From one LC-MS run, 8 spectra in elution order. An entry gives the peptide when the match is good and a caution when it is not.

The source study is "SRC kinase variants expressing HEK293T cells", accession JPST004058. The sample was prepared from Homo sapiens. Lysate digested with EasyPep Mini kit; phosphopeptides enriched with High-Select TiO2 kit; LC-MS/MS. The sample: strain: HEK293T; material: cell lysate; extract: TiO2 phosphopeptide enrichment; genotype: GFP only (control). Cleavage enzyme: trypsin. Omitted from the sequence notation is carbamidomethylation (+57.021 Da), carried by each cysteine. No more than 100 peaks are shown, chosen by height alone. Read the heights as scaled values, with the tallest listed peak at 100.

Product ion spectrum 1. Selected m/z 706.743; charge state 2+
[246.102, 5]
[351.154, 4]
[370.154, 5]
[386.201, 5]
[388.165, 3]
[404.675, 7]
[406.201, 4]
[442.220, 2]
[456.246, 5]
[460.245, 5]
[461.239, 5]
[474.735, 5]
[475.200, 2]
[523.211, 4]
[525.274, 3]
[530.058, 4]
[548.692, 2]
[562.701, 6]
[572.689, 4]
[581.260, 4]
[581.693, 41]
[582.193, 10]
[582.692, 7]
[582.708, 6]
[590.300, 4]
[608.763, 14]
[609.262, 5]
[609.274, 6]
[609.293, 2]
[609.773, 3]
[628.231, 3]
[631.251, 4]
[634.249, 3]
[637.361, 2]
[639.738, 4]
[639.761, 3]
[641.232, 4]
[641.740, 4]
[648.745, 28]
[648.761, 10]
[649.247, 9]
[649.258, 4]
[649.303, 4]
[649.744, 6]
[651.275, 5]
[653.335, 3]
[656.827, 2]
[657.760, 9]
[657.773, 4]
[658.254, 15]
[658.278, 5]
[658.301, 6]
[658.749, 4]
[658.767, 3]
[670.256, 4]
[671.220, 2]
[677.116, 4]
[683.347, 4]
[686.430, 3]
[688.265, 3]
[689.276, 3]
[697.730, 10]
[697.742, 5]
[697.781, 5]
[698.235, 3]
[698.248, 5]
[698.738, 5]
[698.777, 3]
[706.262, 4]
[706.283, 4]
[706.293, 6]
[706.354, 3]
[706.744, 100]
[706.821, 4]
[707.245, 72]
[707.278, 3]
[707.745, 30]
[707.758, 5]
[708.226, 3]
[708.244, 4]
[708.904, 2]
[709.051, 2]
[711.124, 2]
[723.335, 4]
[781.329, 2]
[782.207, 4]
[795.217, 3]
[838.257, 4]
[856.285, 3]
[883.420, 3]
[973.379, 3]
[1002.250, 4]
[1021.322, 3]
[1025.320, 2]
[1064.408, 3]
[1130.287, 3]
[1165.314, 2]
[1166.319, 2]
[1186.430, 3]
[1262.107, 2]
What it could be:
1. YSHSGS[+79.9663]SS[+79.9663]PDTK	low
2. YSHSGSS[+79.9663]S[+79.9663]PDTK	low
3. YSHS[+79.9663]GSSS[+79.9663]PDTK	very low
Marked peaks (top candidate): 370.154 [b_3-H2O] | 388.165 [b_3] | 460.245 [y_4] | 475.200 [b_4] | 572.689 [y_10-H2O++] | 581.693 [y_10++] | 582.193 [y_10++ M+1] | 582.692 [y_10++ M+2] | 657.760 [prec-H3PO4++] | 688.265 [b_7-H3PO4] | 697.742 [prec-H2O++] | 698.248 [prec-H2O++ M+1] | 706.744 [prec++] | 707.245 [prec++ M+1] | 707.745 [prec++ M+2] | 708.244 [prec++ M+3] | 1025.320 [y_9] | 1064.408 [y_10-H3PO4] | 1165.314 [b_10] | 1166.319 [b_10 M+1]

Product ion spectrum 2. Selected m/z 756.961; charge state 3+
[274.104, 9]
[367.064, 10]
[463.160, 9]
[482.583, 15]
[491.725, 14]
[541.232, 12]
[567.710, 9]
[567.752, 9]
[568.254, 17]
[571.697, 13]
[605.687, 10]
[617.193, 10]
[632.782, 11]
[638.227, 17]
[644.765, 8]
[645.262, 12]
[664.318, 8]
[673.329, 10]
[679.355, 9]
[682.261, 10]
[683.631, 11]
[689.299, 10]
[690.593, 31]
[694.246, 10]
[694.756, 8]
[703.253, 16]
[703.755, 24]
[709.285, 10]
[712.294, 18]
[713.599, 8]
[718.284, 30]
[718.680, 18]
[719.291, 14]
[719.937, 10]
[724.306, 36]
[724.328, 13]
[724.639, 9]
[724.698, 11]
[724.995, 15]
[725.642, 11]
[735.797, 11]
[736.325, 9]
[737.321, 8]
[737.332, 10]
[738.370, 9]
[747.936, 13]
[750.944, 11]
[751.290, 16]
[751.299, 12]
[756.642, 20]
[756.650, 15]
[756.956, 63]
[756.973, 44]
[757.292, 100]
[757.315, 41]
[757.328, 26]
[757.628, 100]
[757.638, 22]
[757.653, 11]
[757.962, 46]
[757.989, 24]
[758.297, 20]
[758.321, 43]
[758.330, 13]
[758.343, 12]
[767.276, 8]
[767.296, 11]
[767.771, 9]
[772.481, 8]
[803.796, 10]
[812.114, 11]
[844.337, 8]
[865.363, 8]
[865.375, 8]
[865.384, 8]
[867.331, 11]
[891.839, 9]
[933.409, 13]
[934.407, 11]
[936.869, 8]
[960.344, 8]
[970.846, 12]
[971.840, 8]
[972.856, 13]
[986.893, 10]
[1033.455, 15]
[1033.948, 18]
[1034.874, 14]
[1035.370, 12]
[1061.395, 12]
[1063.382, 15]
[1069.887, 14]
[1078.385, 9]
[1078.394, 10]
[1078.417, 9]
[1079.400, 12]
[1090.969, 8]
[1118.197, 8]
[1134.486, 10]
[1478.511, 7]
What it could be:
1. LSQCSSKDS[+79.9663]DSEESDCNIK	medium
2. LSQCS[+79.9663]SKDSDSEESDCNIK	very low
3. LSQCSS[+79.9663]KDSDSEESDCNIK	very low
4. LSQCSSKDSDS[+79.9663]EESDCNIK	very low
Marked peaks (top candidate): 463.160 [int(SQCS)] | 541.232 [y_9++] | 638.227 [b_11++] | 645.262 [b_6-H2O] | 694.246 [b_12-NH3++] | 718.284 [b_13-H3PO4++] | 724.306 [prec-H3PO4+++] | 724.639 [prec-H3PO4+++ M+1] | 736.325 [y_6] | 737.321 [y_6 M+1] | 750.944 [prec-H2O+++] | 751.290 [prec-NH3+++] | 756.956 [prec+++] | 757.292 [prec+++ M+1] | 757.628 [prec+++ M+2] | 757.962 [prec+++ M+3] | 767.276 [b_13++] | 767.771 [b_13++ M+1] | 803.796 [y_13++] | 865.375 [y_7] | 970.846 [y_16++] | 1034.874 [y_17++] | 1035.370 [y_17++ M+1] | 1069.887 [y_18-NH3++] | 1078.394 [y_18++] | 1478.511 [y_12]

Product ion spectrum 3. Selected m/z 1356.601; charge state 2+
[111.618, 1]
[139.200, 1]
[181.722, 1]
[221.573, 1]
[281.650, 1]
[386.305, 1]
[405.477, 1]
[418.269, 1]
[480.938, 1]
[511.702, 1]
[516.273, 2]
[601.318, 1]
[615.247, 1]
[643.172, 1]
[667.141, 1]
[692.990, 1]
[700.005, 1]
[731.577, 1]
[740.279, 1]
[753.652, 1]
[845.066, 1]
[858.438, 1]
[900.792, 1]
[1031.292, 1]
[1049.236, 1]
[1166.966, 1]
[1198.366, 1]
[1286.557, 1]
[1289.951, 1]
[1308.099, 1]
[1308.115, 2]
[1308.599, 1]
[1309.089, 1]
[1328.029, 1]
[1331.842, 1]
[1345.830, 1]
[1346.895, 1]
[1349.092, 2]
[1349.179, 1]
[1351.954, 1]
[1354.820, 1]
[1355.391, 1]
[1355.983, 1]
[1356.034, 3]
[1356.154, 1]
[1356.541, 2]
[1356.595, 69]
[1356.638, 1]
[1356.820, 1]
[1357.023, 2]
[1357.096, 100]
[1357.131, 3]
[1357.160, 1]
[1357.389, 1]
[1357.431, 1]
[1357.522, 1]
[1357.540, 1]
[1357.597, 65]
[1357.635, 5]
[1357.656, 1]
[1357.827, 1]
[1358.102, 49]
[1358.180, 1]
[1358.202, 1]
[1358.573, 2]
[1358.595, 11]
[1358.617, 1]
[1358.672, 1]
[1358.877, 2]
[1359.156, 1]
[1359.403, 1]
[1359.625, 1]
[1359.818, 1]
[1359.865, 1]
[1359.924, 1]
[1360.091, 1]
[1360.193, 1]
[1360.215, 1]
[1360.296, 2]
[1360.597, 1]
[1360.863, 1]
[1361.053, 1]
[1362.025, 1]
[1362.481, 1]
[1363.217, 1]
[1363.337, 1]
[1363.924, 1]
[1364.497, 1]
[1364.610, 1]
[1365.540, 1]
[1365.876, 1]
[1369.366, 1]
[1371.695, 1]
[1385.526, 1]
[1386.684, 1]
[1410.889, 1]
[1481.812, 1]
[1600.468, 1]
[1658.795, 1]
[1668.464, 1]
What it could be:
1. T[+79.9663]EIKEEEDQPSTSATQSSPAPGQSK	low
Marked peaks: 516.273 [y_5] | 858.438 [y_9] | 1356.595 [prec++] | 1658.795 [y_17]

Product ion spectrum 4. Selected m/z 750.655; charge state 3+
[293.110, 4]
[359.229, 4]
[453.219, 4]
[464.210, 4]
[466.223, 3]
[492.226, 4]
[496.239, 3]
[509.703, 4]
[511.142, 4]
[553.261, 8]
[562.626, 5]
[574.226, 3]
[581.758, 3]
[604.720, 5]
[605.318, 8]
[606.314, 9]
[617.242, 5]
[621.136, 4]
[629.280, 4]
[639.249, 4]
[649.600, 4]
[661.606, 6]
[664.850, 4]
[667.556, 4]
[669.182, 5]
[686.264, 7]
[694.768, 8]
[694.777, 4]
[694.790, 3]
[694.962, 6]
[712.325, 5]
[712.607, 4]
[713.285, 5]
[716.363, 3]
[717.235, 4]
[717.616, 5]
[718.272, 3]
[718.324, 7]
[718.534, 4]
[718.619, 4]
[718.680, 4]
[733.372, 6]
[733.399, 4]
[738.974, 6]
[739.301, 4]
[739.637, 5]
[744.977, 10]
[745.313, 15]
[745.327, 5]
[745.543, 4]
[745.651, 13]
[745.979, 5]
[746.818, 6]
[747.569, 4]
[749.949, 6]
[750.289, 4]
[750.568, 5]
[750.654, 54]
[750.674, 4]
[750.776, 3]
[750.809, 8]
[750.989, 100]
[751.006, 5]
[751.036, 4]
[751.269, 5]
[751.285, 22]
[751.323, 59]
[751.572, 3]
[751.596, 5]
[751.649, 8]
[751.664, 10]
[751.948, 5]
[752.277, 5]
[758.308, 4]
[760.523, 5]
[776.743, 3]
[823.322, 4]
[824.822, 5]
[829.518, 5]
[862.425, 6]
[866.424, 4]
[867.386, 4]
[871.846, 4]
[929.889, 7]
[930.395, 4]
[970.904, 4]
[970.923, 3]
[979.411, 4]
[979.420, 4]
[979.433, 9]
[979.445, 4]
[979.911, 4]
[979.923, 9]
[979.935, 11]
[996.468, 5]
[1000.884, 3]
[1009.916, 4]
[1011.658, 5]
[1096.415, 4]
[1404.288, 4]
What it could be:
1. YEVSKS[+79.9663]ENENQEQIEESK	fairly high
2. YEVS[+79.9663]KSENENQEQIEESK	very low
Marked peaks (top candidate): 293.110 [b_2] | 492.226 [y_4] | 581.758 [b_10-H3PO4++] | 605.318 [y_5] | 686.264 [b_11-NH3++] | 694.768 [b_11++] | 733.372 [y_6] | 744.977 [prec-NH3+++] | 745.313 [prec-NH3+++ M+1] | 745.651 [prec-NH3+++ M+2] | 745.979 [prec-NH3+++ M+3] | 750.654 [prec+++] | 823.322 [b_13++] | 862.425 [y_7] | 929.889 [y_15++] | 930.395 [y_15++ M+1] | 970.904 [y_16-NH3++] | 979.420 [y_16++]

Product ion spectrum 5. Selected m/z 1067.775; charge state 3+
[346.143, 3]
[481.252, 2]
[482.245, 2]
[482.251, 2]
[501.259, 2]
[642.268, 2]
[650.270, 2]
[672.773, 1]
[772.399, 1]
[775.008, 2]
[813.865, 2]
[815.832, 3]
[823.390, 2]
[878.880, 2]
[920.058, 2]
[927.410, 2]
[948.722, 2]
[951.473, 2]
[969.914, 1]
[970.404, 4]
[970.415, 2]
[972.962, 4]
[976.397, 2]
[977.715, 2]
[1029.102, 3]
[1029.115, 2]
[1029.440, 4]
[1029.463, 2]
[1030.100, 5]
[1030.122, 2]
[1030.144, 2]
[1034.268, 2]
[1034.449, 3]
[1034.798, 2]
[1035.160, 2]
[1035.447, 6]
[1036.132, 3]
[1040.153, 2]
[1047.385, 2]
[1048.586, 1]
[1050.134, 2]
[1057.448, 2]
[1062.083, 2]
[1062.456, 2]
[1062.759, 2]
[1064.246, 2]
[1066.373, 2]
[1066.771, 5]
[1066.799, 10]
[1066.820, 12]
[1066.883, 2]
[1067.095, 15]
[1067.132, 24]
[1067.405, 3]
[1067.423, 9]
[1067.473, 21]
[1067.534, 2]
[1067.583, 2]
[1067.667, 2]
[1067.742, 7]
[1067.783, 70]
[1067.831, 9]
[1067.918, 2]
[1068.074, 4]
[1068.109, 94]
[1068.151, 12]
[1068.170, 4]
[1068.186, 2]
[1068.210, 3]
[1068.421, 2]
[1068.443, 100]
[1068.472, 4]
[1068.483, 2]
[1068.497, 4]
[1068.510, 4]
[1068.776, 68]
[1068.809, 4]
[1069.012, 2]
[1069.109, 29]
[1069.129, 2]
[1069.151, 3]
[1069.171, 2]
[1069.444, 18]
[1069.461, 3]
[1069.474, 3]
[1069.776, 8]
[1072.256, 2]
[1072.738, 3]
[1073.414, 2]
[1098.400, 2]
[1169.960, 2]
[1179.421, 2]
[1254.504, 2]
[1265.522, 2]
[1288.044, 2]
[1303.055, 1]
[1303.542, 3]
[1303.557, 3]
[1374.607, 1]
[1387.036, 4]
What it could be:
1. SLAASS[+79.9663]PPPCSQPSQCPEEKPQESS[+79.9663]PMK	very low
2. SLAASS[+79.9663]PPPCSQPSQCPEEKPQES[+79.9663]SPMK	very low
3. S[+79.9663]LAASSPPPCSQPSQCPEEKPQESS[+79.9663]PMK	very low
Marked peaks (top candidate): 969.914 [y_16++] | 970.415 [y_16++ M+1] | 1062.083 [prec-NH3+++] | 1254.504 [y_21++] | 1303.055 [y_22++] | 1303.557 [y_22++ M+1]

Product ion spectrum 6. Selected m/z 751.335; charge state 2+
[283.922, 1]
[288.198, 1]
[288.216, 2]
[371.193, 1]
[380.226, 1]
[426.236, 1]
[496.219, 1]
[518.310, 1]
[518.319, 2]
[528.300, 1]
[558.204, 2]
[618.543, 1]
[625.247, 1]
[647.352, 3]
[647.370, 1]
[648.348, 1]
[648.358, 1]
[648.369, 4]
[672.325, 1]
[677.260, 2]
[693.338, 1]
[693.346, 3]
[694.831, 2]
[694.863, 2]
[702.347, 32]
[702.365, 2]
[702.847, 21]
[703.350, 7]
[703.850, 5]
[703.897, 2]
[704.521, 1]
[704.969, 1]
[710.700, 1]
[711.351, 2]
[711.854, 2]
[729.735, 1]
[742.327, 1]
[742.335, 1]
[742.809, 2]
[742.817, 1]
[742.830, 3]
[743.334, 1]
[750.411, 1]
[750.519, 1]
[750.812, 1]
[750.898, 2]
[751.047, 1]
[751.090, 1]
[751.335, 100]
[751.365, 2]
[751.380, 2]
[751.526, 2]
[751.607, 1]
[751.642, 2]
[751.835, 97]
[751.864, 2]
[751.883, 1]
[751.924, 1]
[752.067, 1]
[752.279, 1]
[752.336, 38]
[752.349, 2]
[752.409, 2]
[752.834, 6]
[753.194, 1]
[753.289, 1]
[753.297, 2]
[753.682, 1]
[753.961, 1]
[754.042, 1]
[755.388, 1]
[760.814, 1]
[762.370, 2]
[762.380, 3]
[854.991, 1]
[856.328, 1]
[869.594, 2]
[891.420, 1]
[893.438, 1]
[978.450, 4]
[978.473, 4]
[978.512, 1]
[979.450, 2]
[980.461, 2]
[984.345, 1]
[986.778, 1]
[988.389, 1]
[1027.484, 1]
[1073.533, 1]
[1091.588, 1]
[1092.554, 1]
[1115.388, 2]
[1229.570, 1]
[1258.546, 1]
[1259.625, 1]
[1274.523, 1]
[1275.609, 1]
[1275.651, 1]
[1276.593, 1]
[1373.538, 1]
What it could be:
1. KDS[+79.9663]ISEDEMVLR	fairly high
2. KDSIS[+79.9663]EDEMVLR	very low
Marked peaks (top candidate): 288.198 [y_2] | 426.236 [b_4-H3PO4] | 518.310 [y_4] | 558.204 [b_9++] | 647.352 [y_5] | 648.358 [y_5 M+1] | 702.347 [prec-H3PO4++] | 702.847 [prec-H3PO4++ M+1] | 703.350 [prec-H3PO4++ M+2] | 703.850 [prec-H3PO4++ M+3] | 742.327 [prec-H2O++] | 742.817 [prec-NH3++] | 751.335 [prec++] | 762.380 [y_6] | 891.420 [y_7] | 978.450 [y_8] | 979.450 [y_8 M+1] | 980.461 [y_8 M+2] | 984.345 [b_8] | 1073.533 [y_9-H2O] | 1115.388 [b_9] | 1229.570 [b_11-H3PO4] | 1258.546 [y_10] | 1373.538 [y_11]

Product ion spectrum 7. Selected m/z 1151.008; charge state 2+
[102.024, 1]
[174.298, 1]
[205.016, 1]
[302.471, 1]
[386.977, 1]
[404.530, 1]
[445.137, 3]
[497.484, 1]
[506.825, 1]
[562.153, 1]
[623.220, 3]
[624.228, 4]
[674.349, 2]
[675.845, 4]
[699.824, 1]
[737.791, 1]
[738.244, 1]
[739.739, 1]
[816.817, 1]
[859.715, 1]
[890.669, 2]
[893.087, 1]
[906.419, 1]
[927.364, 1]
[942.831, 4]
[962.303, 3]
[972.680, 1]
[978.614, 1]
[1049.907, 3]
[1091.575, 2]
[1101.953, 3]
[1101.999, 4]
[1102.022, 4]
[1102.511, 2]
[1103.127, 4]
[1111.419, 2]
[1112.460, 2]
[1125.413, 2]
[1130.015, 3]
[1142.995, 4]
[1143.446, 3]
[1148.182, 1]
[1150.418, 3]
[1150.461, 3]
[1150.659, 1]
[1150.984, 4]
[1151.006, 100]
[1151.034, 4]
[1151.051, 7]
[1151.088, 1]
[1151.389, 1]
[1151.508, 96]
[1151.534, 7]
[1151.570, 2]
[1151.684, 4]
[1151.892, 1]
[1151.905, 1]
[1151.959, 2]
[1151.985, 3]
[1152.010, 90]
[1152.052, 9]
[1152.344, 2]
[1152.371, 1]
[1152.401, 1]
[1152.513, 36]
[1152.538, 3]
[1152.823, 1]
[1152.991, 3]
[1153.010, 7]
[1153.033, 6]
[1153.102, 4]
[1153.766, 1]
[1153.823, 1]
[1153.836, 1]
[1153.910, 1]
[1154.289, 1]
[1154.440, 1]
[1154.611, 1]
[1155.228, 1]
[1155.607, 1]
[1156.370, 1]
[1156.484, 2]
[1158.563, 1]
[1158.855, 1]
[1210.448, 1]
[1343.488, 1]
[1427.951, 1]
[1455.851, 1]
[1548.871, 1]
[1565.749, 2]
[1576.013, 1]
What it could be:
1. RSS[+79.9663]PDDGNDVSPYSLSPVSNK	low
2. RS[+79.9663]SPDDGNDVSPYSLSPVSNK	very low
Marked peaks (top candidate): 623.220 [b_5] | 738.244 [b_6] | 1091.575 [y_10] | 1102.022 [prec-H3PO4++] | 1112.460 [b_11-H3PO4] | 1151.006 [prec++] | 1210.448 [b_11]

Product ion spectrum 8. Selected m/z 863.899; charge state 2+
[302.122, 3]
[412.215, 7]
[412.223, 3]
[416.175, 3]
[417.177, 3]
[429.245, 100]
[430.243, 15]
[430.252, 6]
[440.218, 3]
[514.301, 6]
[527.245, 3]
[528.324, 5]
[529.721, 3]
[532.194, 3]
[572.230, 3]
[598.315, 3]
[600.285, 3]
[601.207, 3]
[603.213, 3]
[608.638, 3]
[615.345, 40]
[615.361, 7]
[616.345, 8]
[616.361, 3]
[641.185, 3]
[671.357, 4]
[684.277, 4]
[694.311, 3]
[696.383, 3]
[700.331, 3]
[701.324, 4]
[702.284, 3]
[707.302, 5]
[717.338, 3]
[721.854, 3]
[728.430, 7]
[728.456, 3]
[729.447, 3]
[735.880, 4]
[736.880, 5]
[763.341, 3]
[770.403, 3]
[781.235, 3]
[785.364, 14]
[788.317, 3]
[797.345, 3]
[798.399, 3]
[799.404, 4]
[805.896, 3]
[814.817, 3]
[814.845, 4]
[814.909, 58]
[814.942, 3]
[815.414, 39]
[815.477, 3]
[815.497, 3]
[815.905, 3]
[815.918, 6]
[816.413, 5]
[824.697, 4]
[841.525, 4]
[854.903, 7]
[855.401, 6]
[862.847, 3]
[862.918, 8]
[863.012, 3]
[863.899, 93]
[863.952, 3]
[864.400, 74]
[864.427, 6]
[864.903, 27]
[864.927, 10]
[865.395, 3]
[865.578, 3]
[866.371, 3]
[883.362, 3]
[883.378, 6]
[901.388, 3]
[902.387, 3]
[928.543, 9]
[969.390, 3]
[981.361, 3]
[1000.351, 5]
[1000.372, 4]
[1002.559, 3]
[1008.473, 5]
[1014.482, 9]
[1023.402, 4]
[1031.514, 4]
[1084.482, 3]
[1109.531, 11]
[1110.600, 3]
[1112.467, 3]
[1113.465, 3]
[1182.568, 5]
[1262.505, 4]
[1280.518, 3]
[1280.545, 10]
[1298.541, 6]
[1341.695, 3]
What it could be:
1. ASEGASS[+79.9663]ESLLSVPGQK	medium
2. ASEGAS[+79.9663]SESLLSVPGQK	very low
Marked peaks (top candidate): 412.215 [y_4-NH3] | 416.175 [b_5] | 429.245 [y_4] | 430.252 [y_4 M+1] | 528.324 [y_5] | 572.230 [b_7-H3PO4] | 598.315 [y_6-NH3] | 615.345 [y_6] | 616.345 [y_6 M+1] | 671.357 [y_14-H3PO4++] | 728.430 [y_7] | 735.880 [y_15-H3PO4++] | 781.235 [b_8-H2O] | 788.317 [b_9-H3PO4] | 814.909 [prec-H3PO4++] | 815.414 [prec-H3PO4++ M+1] | 841.525 [y_8] | 854.903 [prec-H2O++] | 855.401 [prec-H2O++ M+1] | 863.899 [prec++] | 864.400 [prec++ M+1] | 864.903 [prec++ M+2] | 901.388 [b_10-H3PO4] | 902.387 [b_10-H3PO4 M+1] | 928.543 [y_9] | 981.361 [b_10-H2O] | 1014.482 [b_11-H3PO4] | 1112.467 [b_11] | 1113.465 [b_11 M+1] | 1280.545 [b_13-H2O] | 1298.541 [b_13] | 1341.695 [y_14-H3PO4]